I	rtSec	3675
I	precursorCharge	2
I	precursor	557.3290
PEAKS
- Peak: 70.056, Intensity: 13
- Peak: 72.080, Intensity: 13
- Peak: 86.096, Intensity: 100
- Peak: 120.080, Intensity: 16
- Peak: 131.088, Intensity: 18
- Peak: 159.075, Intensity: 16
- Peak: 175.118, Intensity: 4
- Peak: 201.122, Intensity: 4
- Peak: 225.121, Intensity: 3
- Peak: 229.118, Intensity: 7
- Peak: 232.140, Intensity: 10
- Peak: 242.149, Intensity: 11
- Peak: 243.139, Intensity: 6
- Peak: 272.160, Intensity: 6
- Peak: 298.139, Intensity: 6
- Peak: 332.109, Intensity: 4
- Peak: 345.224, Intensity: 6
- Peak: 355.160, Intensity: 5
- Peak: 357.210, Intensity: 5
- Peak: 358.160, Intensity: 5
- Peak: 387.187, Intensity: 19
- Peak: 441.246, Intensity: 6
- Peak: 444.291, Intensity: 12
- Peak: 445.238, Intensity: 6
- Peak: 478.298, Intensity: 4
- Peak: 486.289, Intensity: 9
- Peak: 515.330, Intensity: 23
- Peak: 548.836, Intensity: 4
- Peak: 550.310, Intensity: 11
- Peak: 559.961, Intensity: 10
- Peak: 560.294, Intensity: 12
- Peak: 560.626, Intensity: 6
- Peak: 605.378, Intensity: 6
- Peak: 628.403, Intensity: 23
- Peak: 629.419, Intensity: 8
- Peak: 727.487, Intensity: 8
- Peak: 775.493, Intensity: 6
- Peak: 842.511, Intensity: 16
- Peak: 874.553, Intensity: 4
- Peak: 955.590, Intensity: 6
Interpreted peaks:
* 175.12 = y(1)
* 232.14 = y(2)
* 345.22 = y(3)
* 444.29 = y(4)
* 515.33 = y(5)
* 628.40 = y(6)
* 727.49 = y(7)
* 842.51 = y(8)
* 955.59 = y(9)
* 478.30 = y(9)(2+)
* 159.08 = b(2)
* 272.16 = b(3)
* 387.19 = b(4)
* 201.12 = int ID-CO
* 229.12 = int ID
* 72.08 = V immonium
* 86.10 = L/I immonium
Ranked matches:
  SAIDVLAVLGR | 0.99
Mods: none | Theoretical neutral mass: 1112.6554 Da | Mass error: -10.7 ppm | Share of listed intensity explained: 60% | Backbone bonds with an ion: 9 of 10 | From protein: Intermembrane phospholipid transport system permease protein MlaE (mlaE, A0A7L9GI93) | Protein positions: 16-26 | Species: Pseudomonas taiwanensis | Observed mass: 1112.643 Da | Order not fixed by the main ion series: S1-A2

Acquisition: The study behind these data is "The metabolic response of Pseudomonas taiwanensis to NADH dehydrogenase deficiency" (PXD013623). organism=Pseudomonas taiwanensis. Recorded for this sample: strain: VLB120; material: cells. For digestion, trypsin was used. Measurements were performed with 6550 iFunnel Q-TOF LC/MS as the instrument.